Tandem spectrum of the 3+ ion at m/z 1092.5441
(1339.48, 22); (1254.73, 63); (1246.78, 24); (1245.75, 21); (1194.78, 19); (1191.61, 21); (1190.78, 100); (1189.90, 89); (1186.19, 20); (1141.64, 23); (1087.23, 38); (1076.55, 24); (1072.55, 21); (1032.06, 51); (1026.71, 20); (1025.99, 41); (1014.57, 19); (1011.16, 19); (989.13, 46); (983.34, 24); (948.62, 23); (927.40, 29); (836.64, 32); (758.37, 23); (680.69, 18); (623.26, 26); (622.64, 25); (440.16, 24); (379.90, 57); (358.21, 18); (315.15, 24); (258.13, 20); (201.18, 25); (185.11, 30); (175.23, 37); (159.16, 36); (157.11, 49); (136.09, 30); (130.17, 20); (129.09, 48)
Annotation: 175.23 y1 +R | 758.37 y6 | 379.90 y6 2+ | 623.26 y10 2+ | 680.69 y11 2+ +D | 983.34 y17 2+ | 1076.55 y18 2+ +W | 1189.90 y20 2+ +PE | 185.11 b2 +AI | 358.21 y3-NH3 | 157.11 a2 or y1-H2O | 159.16 imm. W
Match: AIQGETGIKPEWAAESFTDLEEDVRQSLR
Est. probability: 90%
Molecular formula: C142H223N39O50; Error: -0.0 ppm; Matched intensity: 33%; Cleavages seen: 8 of 28; Protein: Beta-carbonic anhydrase 1 (MSMEI_4858, I7G6I0)

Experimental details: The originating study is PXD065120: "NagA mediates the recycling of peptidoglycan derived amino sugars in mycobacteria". Sampled organism(s): Mycolicibacterium smegmatis. The sample: material: whole cells; medium: Middlebrook 7H9; time: mid-exponential phase (OD600 0.8); genotype: wild type. Proteins were proteolysed with trypsin. Mass spectrometer used: Orbitrap Fusion. MS2 resolution: low (0.5 m/z tolerance).